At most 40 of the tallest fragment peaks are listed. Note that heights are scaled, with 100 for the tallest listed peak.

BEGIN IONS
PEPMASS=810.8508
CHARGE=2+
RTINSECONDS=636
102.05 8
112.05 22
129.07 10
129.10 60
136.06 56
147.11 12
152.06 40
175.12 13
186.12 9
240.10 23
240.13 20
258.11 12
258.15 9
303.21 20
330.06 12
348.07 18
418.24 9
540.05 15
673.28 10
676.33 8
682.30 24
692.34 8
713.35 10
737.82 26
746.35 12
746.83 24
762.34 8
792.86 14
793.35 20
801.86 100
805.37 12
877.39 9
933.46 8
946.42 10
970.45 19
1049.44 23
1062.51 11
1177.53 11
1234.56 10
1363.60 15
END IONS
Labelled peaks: {"147.11": "y1 +K", "877.39": "y7", "1049.44": "y9 +GD", "1177.53": "y10 +K", "1234.56": "y11 +G", "1363.60": "y12 +E", "682.30": "y12^2", "258.11": "b2 +EQ", "673.28": "b12^2", "129.10": "y1-H2O", "258.15": "y2-H2O", "737.82": "y13-NH3^2", "240.10": "b2-H2O", "102.05": "a1", "801.86": "p-H2O^2"}
Ranked matches:
* EQEGKGDSEEQQEK, 0.99
Modified residues: none
Formula: C63H101N19O31
Calculated mass: 1619.6911 Da
Mass error: -2.5 ppm
Share of listed intensity explained: 46%
Backbone bonds with an ion: 7 of 13
Neutral mass: 1619.687 Da
Residues the ladder does not order: E1-Q2, G6-D7, S8-Q12

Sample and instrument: Taxon: Homo sapiens. Recorded for this sample: run type: fraction series; strain: HCCLM3; material: cells; health: hepatocellular carcinoma; method: Q Exactive, data-dependent LC-MS/MS. How were the ions fragmented? By HCD.